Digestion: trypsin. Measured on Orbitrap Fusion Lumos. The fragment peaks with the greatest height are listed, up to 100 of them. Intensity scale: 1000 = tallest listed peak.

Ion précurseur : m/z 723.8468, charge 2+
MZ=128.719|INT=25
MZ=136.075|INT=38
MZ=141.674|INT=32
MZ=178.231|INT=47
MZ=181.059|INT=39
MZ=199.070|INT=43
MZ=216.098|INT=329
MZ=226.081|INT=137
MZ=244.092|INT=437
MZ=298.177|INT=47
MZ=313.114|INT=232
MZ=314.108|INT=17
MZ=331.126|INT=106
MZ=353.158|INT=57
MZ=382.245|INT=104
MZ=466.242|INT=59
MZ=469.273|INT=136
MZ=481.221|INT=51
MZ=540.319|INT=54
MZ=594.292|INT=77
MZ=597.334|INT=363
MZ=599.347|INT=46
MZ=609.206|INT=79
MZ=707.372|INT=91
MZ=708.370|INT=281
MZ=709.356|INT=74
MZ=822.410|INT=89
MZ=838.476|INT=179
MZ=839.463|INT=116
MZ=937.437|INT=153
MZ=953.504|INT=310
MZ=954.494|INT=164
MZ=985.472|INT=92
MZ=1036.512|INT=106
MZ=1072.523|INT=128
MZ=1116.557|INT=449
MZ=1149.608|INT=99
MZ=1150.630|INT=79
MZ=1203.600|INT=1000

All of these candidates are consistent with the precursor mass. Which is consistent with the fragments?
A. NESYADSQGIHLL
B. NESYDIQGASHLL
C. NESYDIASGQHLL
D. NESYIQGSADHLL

Answer: B, NESYDIQGASHLL.

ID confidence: very strong, 99%
Interpreted peaks:
1203.600  y11
1116.557  y10
244.092  b2
597.334  y6
216.098  a2
953.504  y9
708.370  y7-NH3
313.114  b3-H2O
838.476  y8
226.081  b2-H2O
469.273  y4
331.126  b3
382.245  y3
707.372  y7-H2O
609.206  b5
353.158  internal GASH
540.319  y5
136.075  Imm-Y